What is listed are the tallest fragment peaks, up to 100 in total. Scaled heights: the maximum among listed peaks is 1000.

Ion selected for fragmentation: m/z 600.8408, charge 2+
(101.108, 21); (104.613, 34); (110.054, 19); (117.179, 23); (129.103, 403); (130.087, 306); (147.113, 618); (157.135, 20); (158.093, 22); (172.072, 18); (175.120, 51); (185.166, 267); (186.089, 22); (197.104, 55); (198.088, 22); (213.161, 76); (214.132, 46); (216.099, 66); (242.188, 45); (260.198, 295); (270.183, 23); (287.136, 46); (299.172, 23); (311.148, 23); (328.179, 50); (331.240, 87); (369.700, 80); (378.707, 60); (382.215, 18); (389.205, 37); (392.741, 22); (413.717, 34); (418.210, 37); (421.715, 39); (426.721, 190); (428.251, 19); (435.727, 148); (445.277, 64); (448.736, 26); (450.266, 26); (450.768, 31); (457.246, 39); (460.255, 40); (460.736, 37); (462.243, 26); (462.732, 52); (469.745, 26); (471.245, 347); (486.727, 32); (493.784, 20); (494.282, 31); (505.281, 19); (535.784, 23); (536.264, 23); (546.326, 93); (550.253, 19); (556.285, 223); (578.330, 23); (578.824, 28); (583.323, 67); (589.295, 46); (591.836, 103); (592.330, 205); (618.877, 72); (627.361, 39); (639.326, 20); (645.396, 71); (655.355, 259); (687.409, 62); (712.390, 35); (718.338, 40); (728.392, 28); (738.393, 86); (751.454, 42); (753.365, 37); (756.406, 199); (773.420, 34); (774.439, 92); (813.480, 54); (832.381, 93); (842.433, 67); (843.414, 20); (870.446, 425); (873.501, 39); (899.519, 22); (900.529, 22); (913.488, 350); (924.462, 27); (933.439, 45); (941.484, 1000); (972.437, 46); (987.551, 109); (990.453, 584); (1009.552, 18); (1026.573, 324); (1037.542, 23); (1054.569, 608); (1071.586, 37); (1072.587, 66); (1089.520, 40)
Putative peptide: GRNVEVTNALK
Confidence: 99%
Modifications: none
Formula: C50H89N17O17
Calculated monoisotopic mass: 1199.6622 Da
Precursor error: +4.0 ppm
Matched intensity: 72%
Neutral mass: 1199.667 Da
Stretches of unproven order: G1-R2
Ion assignments:
101.108  K immonium
129.103  y1-H2O
130.087  y1-NH3
147.113  y1
158.093  int NA-CO
186.089  int NA
197.104  b2-NH3
198.088  int TN-H2O
214.132  b2
216.099  int TN
242.188  y2-H2O
260.198  y2
287.136  int TNA
299.172  int NAL
311.148  b3-NH3
369.700  b7-H2O(2+)
378.707  b7(2+)
426.721  b8-H2O(2+)
428.251  y4-NH3
435.727  b8(2+)
445.277  y4
462.243  b9-H2O(2+)
462.732  b9-NH3(2+)
471.245  b9(2+)
494.282  y9(2+)
546.326  y5
556.285  b5
591.836  precursor-H2O(2+)
592.330  precursor-NH3(2+)
627.361  a6
645.396  y6
655.355  b6
738.393  b7-H2O
756.406  b7
774.439  y7
870.446  b8
873.501  y8
913.488  a9
924.462  b9-NH3
941.484  b9
987.551  y9
1026.573  a10
1037.542  b10-NH3
1054.569  b10
Looks chimeric with: LVGTNEEEGVR, 2+, precursor 601.81. Ions: y1 175.120, b2 213.161, b3 270.183, y4 460.255, y5 589.295, y6 718.338, y7 832.381, y9 990.453, y10 1089.520

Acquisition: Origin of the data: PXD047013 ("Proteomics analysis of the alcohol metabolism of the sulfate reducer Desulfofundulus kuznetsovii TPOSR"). The sample was prepared from Desulfofundulus sp. TPOSR. Experimental condition: strain: TPOSR (DSM 110707); genome: GCF_011393055.1; material: cells; treatment: lactate (20 mM) as electron donor; time: mid-exponential phase. Digestion enzyme: trypsin. Which instrument and fragmentation? Orbitrap Exploris 480 and HCD.